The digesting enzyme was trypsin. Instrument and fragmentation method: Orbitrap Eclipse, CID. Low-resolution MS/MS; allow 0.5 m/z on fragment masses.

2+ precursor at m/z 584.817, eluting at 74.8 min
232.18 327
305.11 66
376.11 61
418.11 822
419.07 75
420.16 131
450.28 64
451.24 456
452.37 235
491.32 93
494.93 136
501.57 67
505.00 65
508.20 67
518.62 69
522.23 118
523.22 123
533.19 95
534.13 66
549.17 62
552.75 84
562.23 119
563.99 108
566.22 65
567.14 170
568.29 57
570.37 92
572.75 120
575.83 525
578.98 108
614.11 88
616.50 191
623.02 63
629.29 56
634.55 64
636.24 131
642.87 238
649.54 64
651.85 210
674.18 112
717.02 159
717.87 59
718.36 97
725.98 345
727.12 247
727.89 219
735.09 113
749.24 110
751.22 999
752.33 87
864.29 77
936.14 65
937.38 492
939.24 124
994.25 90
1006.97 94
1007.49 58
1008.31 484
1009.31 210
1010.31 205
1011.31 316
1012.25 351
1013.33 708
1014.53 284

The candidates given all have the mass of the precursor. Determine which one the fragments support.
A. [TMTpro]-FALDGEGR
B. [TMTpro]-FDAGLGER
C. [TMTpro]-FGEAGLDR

A - [TMTpro]-FALDGEGR. Matched ions (b and y): 10 for A, 4 for B and 3 for C.

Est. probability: 98%
Explained peaks: 751.22 b4, 418.11 y4, 575.83 parent-H2O^2, 937.38 b6, 232.18 y2, 717.02 y7, 636.24 b3, 523.22 b2, 533.19 y5, 994.25 b7, 752.33 b4 13C, 419.07 y4 13C, 717.87 y7 13C, 629.29 y6-NH3